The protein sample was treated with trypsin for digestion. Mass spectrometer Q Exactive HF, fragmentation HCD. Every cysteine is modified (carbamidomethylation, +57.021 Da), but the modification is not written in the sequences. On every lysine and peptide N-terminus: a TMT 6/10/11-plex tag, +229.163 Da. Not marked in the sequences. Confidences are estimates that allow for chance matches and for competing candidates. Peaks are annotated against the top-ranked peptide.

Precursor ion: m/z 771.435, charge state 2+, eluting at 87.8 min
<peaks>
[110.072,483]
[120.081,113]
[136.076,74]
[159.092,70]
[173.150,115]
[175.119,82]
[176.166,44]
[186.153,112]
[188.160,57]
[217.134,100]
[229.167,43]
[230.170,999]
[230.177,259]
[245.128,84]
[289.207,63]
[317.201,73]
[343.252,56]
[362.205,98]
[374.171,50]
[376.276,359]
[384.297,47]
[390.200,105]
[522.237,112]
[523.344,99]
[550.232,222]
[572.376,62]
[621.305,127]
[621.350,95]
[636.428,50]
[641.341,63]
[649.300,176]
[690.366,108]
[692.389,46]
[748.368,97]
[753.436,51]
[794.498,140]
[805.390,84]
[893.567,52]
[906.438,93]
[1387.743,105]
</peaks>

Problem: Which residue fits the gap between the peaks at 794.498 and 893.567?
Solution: Measured gap 99.069 versus residue mass 99.068: a match to valine (V).

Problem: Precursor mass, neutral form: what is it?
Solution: The value is 1540.855 Da, the product of (m/z − 1.00728) and 2.

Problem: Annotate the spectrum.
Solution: y1 (376.276); y2 (523.344); y3 (636.428); y5 (794.498); y6 (893.567); b1 (390.200); b2 (550.232); b3 (649.300); b4 (748.368); b5 (805.390); b6 (906.438); a1 (362.205); a2 (522.237); a3 (621.305); F immonium (120.081); cleaved tag (230.170)

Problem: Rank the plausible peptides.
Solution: CCVVGTLFK
Probability correct: 99%

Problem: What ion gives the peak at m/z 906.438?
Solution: That peak, m/z 906.438, is b6: the first 6 residues (CCVVGT), charge 1+.